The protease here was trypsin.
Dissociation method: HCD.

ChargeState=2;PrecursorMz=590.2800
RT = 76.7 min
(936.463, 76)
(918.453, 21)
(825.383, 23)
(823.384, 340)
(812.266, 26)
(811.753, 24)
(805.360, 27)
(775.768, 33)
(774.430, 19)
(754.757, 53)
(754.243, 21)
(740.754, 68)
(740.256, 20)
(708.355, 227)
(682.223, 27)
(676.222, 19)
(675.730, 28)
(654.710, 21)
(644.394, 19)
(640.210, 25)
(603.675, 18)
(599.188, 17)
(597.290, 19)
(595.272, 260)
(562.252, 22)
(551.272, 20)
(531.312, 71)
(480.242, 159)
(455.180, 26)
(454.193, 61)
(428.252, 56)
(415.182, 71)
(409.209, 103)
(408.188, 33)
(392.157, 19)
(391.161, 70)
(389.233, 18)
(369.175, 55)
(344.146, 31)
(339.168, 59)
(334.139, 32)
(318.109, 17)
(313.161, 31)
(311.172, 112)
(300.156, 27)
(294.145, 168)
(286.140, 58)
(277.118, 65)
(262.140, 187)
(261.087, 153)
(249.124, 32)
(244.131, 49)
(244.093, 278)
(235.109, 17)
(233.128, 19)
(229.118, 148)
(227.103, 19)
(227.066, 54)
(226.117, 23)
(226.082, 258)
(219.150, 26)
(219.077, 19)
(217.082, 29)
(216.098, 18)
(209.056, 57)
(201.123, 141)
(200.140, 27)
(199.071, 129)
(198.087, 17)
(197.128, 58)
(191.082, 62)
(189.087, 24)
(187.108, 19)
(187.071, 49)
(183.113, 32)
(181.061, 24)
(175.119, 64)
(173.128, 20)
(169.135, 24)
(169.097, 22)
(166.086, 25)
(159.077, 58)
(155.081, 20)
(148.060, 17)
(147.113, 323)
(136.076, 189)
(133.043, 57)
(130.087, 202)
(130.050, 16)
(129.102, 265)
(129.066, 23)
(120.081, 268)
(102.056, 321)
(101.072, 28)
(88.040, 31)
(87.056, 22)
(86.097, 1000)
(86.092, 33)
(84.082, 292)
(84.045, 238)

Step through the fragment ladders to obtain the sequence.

The precursor, m/z 590.2800 with charge state 2+, has neutral mass 1178.545 Da.

For the y series, read from the C-terminus and start from water plus a proton (19.018):
y1 147.113: +128.095 = K
y2 262.140: +115.027 = D
y3 409.209: +147.069 = F
y4 480.242: +71.033 = A
y5 595.272: +115.030 = D
y6 708.355: +113.083 = L/I
y7 823.384: +115.029 = D
y8 936.463: +113.079 = L/I
Delta mass, final y ion to intact peptide (MH+): 243.09 = a gap (could be D + Q, or E + N, or G + W, in either order)

Result: [243.09 Da]LDLDAFDK, incomplete where a mass is shown. L is written for L/I.

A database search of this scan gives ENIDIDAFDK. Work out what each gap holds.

The gap of 243.09 is EN, calculated 243.086.
Total: 1178.546 Da calculated, 1178.545 Da from the precursor.

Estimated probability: 0.99
Identified fragments: L/I immonium at 86.097, y7 at 823.384, y1 at 147.113, a1 at 102.056, K-NH3 immonium at 84.082, b2 at 244.093, F immonium at 120.081, y1-H2O at 129.102, y5 at 595.272, b2-H2O at 226.082, E-H2O immonium at 84.045, y6 at 708.355, y1-NH3 at 130.087, y2 at 262.140, y4 at 480.242, internal-ID at 229.118, internal-ID-CO at 201.123, y3 at 409.209, y8 at 936.463, internal-DIDA at 415.182, b4-H2O at 454.193, b3-H2O at 339.168, internal-DA-CO at 159.077, b2-NH3 at 227.066, y2-H2O at 244.131, internal-DA at 187.071, internal-DAF at 334.139, internal-DID at 344.146, D immonium at 88.040, internal-IDA at 300.156, b4-NH3 at 455.180, N immonium at 87.056, y8-H2O at 918.453, a2 at 216.098